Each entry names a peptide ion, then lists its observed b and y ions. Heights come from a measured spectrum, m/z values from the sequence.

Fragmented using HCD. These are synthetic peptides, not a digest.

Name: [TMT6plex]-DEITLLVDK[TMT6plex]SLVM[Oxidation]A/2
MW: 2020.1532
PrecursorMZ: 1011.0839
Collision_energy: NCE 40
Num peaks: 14
237.090 40 y_2
345.197 589 b_1
474.240 999 b_2
587.324 480 b_3
688.371 789 b_4
743.450 350 b_9^2
786.966 519 b_10^2
801.456 599 b_5
843.508 380 b_11^2
893.042 120 b_12^2
893.533 140 y_6
914.540 609 b_6
1013.608 200 b_7
1128.635 360 b_8

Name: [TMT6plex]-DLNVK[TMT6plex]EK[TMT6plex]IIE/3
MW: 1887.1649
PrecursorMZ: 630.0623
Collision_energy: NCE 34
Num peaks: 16
148.060 65 y_1
261.145 65 y_2
345.197 999 b_1
458.281 239 b_2
514.829 369 b_5^2
572.324 239 b_3
579.350 500 b_6^2
609.397 261 y_6^2
658.931 152 y_7^2
671.393 152 b_4
715.953 152 y_8^2
731.486 174 y_4
757.979 43 b_7^2
772.495 391 y_9^2
814.521 43 b_8^2
860.529 109 y_5

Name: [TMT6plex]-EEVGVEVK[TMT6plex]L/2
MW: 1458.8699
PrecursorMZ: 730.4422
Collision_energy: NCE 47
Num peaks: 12
359.213 829 b_1
488.255 999 b_2
489.360 260 y_2
587.324 240 b_3
588.428 120 y_3
644.345 569 b_4
717.471 60 y_4
743.414 210 b_5
816.539 10 y_5
872.456 230 b_6
971.525 40 b_7
1101.672 10 y_8

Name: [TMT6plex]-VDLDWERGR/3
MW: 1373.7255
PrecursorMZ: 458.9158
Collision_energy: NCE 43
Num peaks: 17
175.119 210 y_1
194.624 210 y_3^2
232.140 300 y_2
259.146 60 y_4^2
329.239 200 b_1
352.185 999 y_5^2
388.242 40 y_3
409.699 40 y_6^2
444.266 889 b_2
466.241 180 y_7^2
517.284 20 y_4
523.754 50 y_8^2
557.350 100 b_3
672.377 300 b_4
703.363 30 y_5
818.390 10 y_6
858.456 10 b_5

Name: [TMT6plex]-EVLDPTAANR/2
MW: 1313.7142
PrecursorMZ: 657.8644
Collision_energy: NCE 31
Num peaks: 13
175.119 60 y_1
359.213 90 b_1
458.281 80 b_2
571.365 60 b_3
629.337 999 y_6
686.392 889 b_4
744.363 30 y_7
857.448 40 y_8
884.493 20 b_6
955.530 30 b_7
956.516 70 y_9
1026.567 20 b_8
1140.610 20 b_9

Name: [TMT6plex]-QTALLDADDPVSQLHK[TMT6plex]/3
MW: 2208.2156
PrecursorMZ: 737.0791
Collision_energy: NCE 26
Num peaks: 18
257.171 166 y_2^2
313.713 55 y_3^2
358.229 55 b_1
376.276 278 y_1
421.258 278 y_5^2
513.335 611 y_2
519.319 999 y_7^2
530.314 55 b_3
576.832 222 y_8^2
626.419 166 y_3
643.398 166 b_4
669.864 111 y_10^2
754.477 55 y_4
756.482 166 b_5
841.509 222 y_5
871.509 166 b_6
1057.573 111 b_8
1172.600 555 b_9

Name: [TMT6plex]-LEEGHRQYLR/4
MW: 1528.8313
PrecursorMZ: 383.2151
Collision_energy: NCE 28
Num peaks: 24
175.119 130 y_1
226.137 10 y_3^2
288.203 80 y_2
291.500 280 y_6^3
310.507 559 y_7^3
317.845 40 b_6^3
343.254 659 b_1
353.521 90 y_8^3
360.531 30 b_7^3
368.217 360 y_5^2
398.214 20 b_5^2
436.746 529 y_6^2
451.266 80 y_3
452.580 10 b_9^3
465.257 999 y_7^2
472.297 699 b_2
476.264 40 b_6^2
529.778 370 y_8^2
540.293 20 b_7^2
579.325 60 y_4
594.299 70 y_9^2
601.339 160 b_3
621.825 10 b_8^2
658.361 70 b_4

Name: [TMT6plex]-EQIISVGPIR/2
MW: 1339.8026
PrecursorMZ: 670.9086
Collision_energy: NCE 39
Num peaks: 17
175.119 999 y_1
271.176 83 y_5^2
359.213 708 b_1
385.256 125 y_3
442.277 250 y_4
487.271 833 b_2
541.346 125 y_5
600.355 708 b_3
628.378 291 y_6
713.440 458 b_4
741.462 333 y_7
800.472 541 b_5
854.546 208 y_8
899.540 125 b_6
956.561 375 b_7
982.604 333 y_9
1166.698 125 b_9

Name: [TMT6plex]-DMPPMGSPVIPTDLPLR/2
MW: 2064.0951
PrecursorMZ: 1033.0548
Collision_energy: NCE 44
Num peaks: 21
175.119 230 y_1
345.197 999 b_1
385.256 180 y_3
476.238 280 b_2
498.340 809 y_4
573.290 140 b_3
613.367 20 y_5
670.343 10 b_4
795.440 30 y_15^2
801.384 30 b_5
811.467 150 y_7
858.405 30 b_6
924.551 30 y_8
945.437 70 b_7
1120.672 90 y_10
1141.558 30 b_9
1207.704 20 y_11
1264.726 50 y_12
1492.819 40 y_14
1589.872 50 y_15
1720.912 20 y_16

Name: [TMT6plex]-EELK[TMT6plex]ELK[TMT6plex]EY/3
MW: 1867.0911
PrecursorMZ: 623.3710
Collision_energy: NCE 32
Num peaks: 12
359.213 397 b_1
479.802 277 b_4^2
488.255 542 b_2
544.324 806 b_5^2
600.866 313 b_6^2
634.387 385 y_6^2
668.382 469 y_3
690.929 999 y_7^2
755.450 686 y_8^2
781.466 542 y_4
910.508 337 y_5
1087.640 120 b_5

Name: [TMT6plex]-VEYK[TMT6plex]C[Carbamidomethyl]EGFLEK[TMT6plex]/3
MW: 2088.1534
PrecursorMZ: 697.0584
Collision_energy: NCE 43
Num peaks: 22
329.239 819 b_1
376.276 899 y_1
458.281 999 b_2
489.805 130 b_4^2
505.318 519 y_2
569.820 70 b_5^2
618.402 320 y_3
621.345 250 b_3
634.341 210 b_6^2
662.852 250 b_7^2
734.915 70 y_8^2
736.386 160 b_8^2
765.471 110 y_4
792.928 40 b_9^2
816.447 50 y_9^2
822.492 380 y_5
857.450 30 b_10^2
880.968 60 y_10^2
951.535 100 y_6
978.602 30 b_4
1111.566 150 y_7
1267.676 20 b_6

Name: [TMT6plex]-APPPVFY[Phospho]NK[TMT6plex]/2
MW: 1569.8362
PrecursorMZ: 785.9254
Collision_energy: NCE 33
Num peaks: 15
301.207 999 b_1
376.276 80 y_1
398.260 130 b_2
440.712 20 y_4^2
490.319 50 y_2
538.773 120 y_6^2
587.299 410 y_7^2
635.825 869 y_8^2
691.434 20 b_5
733.348 60 y_3
880.417 110 y_4
979.485 20 y_5
1076.538 130 y_6
1173.591 100 y_7
1270.643 240 y_8

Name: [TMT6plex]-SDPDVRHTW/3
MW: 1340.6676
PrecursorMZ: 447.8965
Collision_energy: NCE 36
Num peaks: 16
205.097 150 y_1
306.145 60 y_2
317.202 100 b_1
349.690 60 y_5^2
432.229 999 b_2
450.243 180 b_6^2
455.730 20 y_7^2
518.772 30 b_7^2
529.282 30 b_3
569.296 20 b_8^2
599.305 60 y_4
644.309 539 b_4
698.373 100 y_5
743.377 40 b_5
813.400 100 y_6
899.478 20 b_6